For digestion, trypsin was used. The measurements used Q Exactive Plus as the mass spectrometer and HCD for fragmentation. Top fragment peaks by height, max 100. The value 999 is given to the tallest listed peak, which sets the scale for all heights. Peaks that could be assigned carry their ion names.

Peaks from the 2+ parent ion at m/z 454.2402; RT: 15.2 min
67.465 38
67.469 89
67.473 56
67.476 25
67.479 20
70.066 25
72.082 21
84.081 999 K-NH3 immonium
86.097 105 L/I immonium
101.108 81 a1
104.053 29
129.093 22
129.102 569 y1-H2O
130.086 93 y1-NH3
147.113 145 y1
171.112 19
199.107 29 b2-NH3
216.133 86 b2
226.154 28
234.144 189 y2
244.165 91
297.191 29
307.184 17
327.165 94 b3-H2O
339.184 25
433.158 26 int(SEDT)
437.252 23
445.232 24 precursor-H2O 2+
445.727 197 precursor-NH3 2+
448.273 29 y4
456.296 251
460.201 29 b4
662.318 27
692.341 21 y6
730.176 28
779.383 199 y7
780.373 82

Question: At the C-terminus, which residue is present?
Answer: K, lysine.

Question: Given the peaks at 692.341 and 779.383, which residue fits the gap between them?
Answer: Spacing 87.042 -> serine (S), residue mass 87.032.

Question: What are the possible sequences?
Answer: KSEDTISK [99%]

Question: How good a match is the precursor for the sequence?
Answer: Taking 454.2402 as the calculated m/z, the error equals 0.0 ppm.

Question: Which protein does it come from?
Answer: Gamma-interferon-inducible protein 16 (IFI16, Q16666), residues 444 to 451.